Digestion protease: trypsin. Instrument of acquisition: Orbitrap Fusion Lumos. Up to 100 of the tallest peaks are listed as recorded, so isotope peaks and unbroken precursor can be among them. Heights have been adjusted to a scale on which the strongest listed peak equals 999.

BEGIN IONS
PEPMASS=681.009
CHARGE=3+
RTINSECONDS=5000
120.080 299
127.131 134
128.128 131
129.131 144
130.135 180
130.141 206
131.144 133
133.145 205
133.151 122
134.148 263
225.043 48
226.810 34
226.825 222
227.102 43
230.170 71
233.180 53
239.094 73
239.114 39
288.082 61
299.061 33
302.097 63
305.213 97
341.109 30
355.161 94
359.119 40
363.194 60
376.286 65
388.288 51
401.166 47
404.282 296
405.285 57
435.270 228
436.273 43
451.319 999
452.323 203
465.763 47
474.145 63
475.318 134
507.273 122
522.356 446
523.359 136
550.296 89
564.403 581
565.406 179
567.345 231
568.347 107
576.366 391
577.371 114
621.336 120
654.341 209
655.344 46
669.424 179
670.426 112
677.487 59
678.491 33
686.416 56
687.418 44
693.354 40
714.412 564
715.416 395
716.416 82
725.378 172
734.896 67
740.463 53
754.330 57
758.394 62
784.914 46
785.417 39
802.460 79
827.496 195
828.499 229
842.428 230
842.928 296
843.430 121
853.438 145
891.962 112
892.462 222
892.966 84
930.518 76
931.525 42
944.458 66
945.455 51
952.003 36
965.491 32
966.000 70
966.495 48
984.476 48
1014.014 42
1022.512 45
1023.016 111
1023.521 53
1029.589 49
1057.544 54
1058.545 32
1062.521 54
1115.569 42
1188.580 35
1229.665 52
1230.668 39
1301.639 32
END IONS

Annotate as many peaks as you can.
imm. F 120.080
reporter 134.148
y(3)+ 435.270
b(3)+ 654.341
reporter 130.141
reporter 133.145
reporter 130.135
b(4)+ 725.378
b(5)+ 853.438
reporter 129.131
reporter 127.131
reporter 131.144
reporter 128.128
reporter 133.151
b(2)+ 507.273
y(5)+ 621.336
whole tag 305.213
y(4)+ 550.296
y(8)+ 944.458
y(6)+ 758.394
y(9)+ 1057.544
y(8)+ iso1 945.455
b(6)+ 984.476
b(3)+ iso1 655.344
y(3)+ iso1 436.273
y(10)+ 1188.580
y(9)+ iso1 1058.545

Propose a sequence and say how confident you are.
[TMTpro]-SDFAQMLDAHAN[Deamidated]FLR
Confidence in the match: almost certain, 99%

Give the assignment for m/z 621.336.
The peak at m/z 621.336 is assigned to y(5)+, which represents the last 5 residues (ANFLR), charge 1+.

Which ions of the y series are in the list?
y3, y4, y5, y6, y8, y9 and y10.

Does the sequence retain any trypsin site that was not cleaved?
No.